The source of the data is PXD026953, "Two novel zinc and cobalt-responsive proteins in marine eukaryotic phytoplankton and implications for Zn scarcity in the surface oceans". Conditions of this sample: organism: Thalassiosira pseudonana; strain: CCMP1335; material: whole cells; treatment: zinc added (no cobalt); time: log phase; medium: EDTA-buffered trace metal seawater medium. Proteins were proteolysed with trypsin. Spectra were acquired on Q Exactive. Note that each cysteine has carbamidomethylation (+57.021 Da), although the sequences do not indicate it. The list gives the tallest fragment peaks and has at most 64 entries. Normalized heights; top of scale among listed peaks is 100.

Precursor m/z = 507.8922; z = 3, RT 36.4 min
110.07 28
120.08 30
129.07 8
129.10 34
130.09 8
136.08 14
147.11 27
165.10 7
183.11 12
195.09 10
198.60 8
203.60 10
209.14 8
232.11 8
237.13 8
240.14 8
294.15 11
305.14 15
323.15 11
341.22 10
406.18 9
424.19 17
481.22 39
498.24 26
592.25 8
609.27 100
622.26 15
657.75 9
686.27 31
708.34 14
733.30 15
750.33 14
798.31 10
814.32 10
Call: HGQTGQVQNM(ox)MM(ox)K [low, 60%]; alternatively HGQTGQVQNMM(ox)M(ox)K [very low, 30%]; alternatively HGQTGQVQNM(ox)M(ox)MK [very low, 5%]
Localization is not certain.
Measured neutral mass: 1520.655 Da
Ions assigned (first sequence):
110.07 28 Imm-H
120.08 30 ?
129.07 8 ?
129.10 34 y1-H2O
130.09 8 y1-NH3
136.08 14 ?
147.11 27 y1
165.10 7 ?
183.11 12 ?
195.09 10 b2
198.60 8 ?
203.60 10 b4-H2O++
209.14 8 ?
232.11 8 b5-H2O++
237.13 8 ?
240.14 8 ?
294.15 11 y2
305.14 15 b6++
323.15 11 b3
341.22 10 ?
406.18 9 b4-H2O
424.19 17 b4
481.22 39 b5
498.24 26 ?
592.25 8 b6-NH3
609.27 100 b6
622.26 15 y5-CH4SO
657.75 9 ?
686.27 31 y5
708.34 14 b7
733.30 15 ?
750.33 14 y6-CH4SO
798.31 10 ?
814.32 10 y6